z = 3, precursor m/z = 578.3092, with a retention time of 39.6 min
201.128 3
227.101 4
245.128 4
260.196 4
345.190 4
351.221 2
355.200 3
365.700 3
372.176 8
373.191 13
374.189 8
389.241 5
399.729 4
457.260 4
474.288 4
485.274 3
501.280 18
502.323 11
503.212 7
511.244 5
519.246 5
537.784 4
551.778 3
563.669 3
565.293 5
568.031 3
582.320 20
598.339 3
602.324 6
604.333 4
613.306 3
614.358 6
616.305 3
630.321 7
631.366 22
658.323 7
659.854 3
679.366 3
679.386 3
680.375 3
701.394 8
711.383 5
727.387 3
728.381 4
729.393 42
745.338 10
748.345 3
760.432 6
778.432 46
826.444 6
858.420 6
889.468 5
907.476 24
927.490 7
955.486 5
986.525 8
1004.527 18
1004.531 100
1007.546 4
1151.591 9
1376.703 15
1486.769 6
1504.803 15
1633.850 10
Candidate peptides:
1) VEKPGAFPEFEIELK (confidence 99%)
Mods: none
Formula: C82H125N17O24
Monoisotopic mass: 1731.9083 Da
Bonds covered: 11 of 14
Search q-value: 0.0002
Taxon: Caulobacter vibrioides
Neutral mass: 1731.906 Da
Termini: one end was not made by the enzyme
Order not fixed by the main ion series: P4-A6, L14-K15
Identified fragments:
- 227.101: int PE
- 245.128: int FP
- 260.196: y(2)
- 355.200: int EKP
- 372.176: int EIE
- 389.241: y(3)
- 502.323: y(4)
- 503.212: int PEFE
- 519.246: int EFEI
- 551.778: b(10)^2+
- 565.293: b(6)-NH3
- 582.320: b(6)
- 616.305: b(11)^2+
- 631.366: y(5)
- 701.394: a(7)
- 711.383: b(7)-H2O
- 729.393: b(7)
- 745.338: int PEFEIE
- 760.432: y(6)-H2O
- 778.432: y(6)
- 826.444: b(8)
- 889.468: y(7)-H2O
- 907.476: y(7)
- 927.490: a(9)
- 955.486: b(9)
- 986.525: y(8)-H2O
- 1004.531: y(8)
- 1151.591: y(9)
- 1376.703: y(12)
- 1504.803: y(13)
- 1633.850: y(14)

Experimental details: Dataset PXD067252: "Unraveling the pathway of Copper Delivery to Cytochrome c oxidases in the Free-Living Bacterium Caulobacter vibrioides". Sample organism: Caulobacter vibrioides NA1000. Sample details: strain: NA1000; material: whole cells. The proteins were cleaved with trypsin. Spectra from timsTOF Pro.